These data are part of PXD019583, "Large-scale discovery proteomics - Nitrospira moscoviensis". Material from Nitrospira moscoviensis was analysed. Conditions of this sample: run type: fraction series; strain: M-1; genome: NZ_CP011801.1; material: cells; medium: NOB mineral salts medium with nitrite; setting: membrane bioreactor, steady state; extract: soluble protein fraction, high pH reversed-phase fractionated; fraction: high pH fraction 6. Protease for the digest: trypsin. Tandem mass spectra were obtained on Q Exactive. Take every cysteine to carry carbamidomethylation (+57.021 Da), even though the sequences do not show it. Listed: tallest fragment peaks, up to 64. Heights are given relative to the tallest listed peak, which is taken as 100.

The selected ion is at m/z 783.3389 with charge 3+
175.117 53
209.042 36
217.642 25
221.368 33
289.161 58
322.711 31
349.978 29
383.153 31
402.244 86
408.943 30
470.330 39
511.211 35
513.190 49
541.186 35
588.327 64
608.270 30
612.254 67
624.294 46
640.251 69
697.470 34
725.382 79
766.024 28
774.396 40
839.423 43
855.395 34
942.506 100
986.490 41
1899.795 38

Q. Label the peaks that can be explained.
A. y3 at 402.244 | y5 at 725.382 | b6 at 640.251 | a6 at 612.254 | y4 at 588.327 | y2 at 289.161 | y1 at 175.117 | y6 at 839.423 | y7 at 986.490 | b5 at 541.186

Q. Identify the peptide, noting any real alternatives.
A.
* AGDCHVYTSNEQFNHWLNR [fairly high, 90%]

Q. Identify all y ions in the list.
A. y1, y2, y3, y4, y5, y6 and y7.

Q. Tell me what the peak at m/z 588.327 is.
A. Peak m/z 588.327 -> y4: the last 4 residues (WLNR), charge 1+.

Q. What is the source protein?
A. Putative Amylo-alpha-1,6-glucosidase (NITMOv2_2514, A0A0K2GEB6), residues 253 to 271.

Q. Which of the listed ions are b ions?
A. b5 and b6.